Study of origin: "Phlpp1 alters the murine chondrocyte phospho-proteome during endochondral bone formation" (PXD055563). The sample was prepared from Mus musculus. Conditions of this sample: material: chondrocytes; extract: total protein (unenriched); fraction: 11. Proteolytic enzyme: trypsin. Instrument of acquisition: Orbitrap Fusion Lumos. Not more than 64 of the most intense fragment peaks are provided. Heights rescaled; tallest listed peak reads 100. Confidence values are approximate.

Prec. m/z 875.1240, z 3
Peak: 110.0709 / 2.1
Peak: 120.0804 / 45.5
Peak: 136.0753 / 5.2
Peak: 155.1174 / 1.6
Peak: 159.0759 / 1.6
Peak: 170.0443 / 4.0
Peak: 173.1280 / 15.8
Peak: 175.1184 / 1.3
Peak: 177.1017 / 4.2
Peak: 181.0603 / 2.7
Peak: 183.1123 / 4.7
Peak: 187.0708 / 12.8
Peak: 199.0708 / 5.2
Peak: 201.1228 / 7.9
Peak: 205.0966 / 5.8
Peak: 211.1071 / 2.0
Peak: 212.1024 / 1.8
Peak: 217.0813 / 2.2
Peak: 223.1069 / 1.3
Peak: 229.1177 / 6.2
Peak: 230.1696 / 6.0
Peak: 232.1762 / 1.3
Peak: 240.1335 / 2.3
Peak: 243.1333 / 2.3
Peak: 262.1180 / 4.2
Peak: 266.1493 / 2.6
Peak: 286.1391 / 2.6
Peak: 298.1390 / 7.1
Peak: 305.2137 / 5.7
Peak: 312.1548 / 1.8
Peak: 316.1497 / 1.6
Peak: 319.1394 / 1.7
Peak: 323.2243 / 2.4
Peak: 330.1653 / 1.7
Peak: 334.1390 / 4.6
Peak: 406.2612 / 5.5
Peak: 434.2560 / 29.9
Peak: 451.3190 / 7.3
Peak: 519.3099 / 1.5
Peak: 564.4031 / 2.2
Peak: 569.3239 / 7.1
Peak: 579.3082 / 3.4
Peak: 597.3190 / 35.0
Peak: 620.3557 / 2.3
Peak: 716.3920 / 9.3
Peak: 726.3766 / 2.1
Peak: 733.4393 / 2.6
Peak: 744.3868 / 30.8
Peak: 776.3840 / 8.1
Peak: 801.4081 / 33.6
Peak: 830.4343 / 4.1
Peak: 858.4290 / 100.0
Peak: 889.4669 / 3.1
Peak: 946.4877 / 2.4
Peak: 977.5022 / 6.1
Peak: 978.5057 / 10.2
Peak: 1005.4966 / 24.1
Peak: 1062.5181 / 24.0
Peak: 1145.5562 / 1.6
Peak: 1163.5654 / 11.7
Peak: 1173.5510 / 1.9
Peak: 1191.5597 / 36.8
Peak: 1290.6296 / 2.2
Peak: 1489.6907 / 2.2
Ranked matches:
- [+304.2071]-GNANDIGMDYDYALLELK[+304.2071] (good)
Molecular formula: C104[13C]14H185N23[15N]4O37S | Intensity explained: 6% | Bonds covered: 5 of 17 | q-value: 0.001 | Order not fixed by the main ion series: G1-D5, M8-E16
Ion assignments: imm. Y = 136.08, cleaved tag = 305.21, y1 = 451.32, y2 = 564.40, b5 = 776.38, y11-H2O(2+) = 830.43, b6 = 889.47, b7 = 946.49